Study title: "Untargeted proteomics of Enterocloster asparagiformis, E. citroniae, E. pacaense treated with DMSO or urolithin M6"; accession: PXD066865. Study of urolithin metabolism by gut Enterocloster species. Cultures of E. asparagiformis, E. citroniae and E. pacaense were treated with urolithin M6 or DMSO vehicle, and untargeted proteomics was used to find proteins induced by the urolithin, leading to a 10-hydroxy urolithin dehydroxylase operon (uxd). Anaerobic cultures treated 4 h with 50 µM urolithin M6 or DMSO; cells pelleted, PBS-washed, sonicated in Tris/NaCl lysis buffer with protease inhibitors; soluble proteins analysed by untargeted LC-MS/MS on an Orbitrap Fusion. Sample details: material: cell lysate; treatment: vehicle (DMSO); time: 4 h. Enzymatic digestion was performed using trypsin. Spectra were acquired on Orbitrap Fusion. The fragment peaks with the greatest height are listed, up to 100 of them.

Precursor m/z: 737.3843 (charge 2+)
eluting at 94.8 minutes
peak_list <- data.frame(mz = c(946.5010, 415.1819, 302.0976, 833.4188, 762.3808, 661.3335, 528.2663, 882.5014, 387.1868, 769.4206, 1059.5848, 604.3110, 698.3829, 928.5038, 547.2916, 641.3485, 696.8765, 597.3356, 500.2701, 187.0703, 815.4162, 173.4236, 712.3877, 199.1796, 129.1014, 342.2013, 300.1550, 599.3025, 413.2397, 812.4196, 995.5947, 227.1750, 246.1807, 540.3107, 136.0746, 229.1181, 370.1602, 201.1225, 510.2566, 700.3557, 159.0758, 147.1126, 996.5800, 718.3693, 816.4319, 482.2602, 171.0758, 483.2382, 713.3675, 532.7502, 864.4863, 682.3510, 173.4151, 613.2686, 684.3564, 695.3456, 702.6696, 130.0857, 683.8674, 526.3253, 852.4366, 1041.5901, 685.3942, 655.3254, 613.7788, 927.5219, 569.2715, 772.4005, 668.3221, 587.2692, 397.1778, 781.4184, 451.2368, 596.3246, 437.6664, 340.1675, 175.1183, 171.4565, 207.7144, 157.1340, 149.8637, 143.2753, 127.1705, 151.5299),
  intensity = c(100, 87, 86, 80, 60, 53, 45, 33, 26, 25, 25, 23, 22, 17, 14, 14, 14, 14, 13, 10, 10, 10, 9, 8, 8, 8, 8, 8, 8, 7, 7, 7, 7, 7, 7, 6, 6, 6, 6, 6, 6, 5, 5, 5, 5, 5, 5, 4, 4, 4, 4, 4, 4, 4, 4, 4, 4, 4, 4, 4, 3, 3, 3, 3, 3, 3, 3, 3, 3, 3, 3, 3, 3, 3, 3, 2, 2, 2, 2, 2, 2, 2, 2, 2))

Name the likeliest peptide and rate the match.
DADLILATGGPGM[+15.9949]VK
Confidence: firm, 99%
Close rivals: none found

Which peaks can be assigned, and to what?
129.1014 y1-H2O, 130.0857 y1-NH3, 147.1126 y1, 159.0758 a2, 187.0703 b2, 199.1796 internal LI-CO, 201.1225 internal DL-CO, 227.1750 internal LI, 229.1181 internal DL, 246.1807 y2, 300.1550 internal ADL, 302.0976 b3, 342.2013 internal DLI, 387.1868 a4, 413.2397 internal ADLI, 415.1819 b4, 500.2701 a5, 510.2566 b5-H2O, 528.2663 b5, 540.3107 y6-CH4SO, 547.2916 y5, 597.3356 y7-CH4SO, 604.3110 y6, 641.3485 b6, 661.3335 y7, 698.3829 y8-CH4SO, 712.3877 b7, 762.3808 y8, 769.4206 y9-CH4SO, 833.4188 y9, 852.4366 b9-H2O, 882.5014 y10-CH4SO, 946.5010 y10, 1059.5848 y11

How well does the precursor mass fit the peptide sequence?
Computed m/z 737.3845, giving -0.3 ppm error.